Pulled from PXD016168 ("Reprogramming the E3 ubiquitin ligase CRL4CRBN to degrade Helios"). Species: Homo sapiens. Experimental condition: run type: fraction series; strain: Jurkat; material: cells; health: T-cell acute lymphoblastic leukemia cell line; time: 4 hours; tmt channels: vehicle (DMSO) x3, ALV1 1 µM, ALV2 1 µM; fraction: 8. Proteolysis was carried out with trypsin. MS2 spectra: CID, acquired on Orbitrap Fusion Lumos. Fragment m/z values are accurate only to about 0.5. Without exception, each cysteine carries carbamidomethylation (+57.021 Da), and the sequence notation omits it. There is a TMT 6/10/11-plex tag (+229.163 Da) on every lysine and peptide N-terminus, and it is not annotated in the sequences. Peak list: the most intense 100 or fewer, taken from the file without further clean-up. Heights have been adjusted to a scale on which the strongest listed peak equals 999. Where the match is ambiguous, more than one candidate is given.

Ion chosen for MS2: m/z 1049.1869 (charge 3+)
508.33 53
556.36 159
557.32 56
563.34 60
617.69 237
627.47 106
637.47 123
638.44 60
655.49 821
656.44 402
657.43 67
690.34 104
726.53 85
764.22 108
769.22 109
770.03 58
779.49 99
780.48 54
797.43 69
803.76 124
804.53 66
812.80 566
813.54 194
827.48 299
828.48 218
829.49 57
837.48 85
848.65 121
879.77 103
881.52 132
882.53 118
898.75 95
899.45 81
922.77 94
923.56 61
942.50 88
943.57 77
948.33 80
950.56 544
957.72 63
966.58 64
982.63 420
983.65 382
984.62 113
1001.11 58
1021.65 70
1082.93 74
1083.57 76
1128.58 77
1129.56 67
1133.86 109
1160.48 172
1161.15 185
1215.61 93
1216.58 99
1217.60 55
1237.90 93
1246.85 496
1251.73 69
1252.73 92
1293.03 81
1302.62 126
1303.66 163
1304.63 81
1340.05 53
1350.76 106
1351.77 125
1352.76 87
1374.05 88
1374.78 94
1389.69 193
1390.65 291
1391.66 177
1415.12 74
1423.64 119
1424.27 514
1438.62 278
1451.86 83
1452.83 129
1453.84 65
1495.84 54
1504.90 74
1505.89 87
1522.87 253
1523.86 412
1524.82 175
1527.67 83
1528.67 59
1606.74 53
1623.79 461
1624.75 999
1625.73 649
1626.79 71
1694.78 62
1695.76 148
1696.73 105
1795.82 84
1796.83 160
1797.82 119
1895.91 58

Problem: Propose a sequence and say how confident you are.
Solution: APASVPETPTAVTAPHSSSWDTYYQPR
Confidence in the match: confident, 99%

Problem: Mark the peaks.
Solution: b(5) 655.49 | y(13)^2 812.80 | y(13) 1623.79 | b(8) 982.63 | b(5) M+1 656.44 | y(6) 827.48 | b(14) 1522.87 | y(11) 1389.69 | b(21)^2 1160.48 | b(4) 556.36 | b(7) 881.52 | y(10) 1302.62 | b(5)-H2O 637.47 | y(26)^2 1423.64 | b(12) 1350.76 | a(5) 627.47 | y(15)^2 898.75 | y(25)^2 1374.78 | b(17)^2 922.77 | y(9) 1215.61 | y(7) 942.50 | b(24)^2 1374.05 | b(13)^2 or y(5) 726.53 | y(15) 1795.82 | b(13) 1451.86 | y(8) 1128.58 | b(14)-H2O 1504.90 | b(11) 1251.73 | y(8) M+1 1129.56 | y(14) 1694.78 | b(5)-H2O M+1 638.44 | y(4) 563.34 | b(4) M+1 557.32 | y(13)-NH3 1606.74

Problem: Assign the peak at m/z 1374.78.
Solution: That's y(25)^2 at m/z 1374.78, in other words the last 25 residues (ASVPETPTAVTAPHSSSWDTYYQPR), charge 2+.

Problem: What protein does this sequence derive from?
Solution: Phosphatidylserine lipase ABHD16A (ABHD16A, O95870), residues 25 to 51.

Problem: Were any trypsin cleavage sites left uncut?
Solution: None present.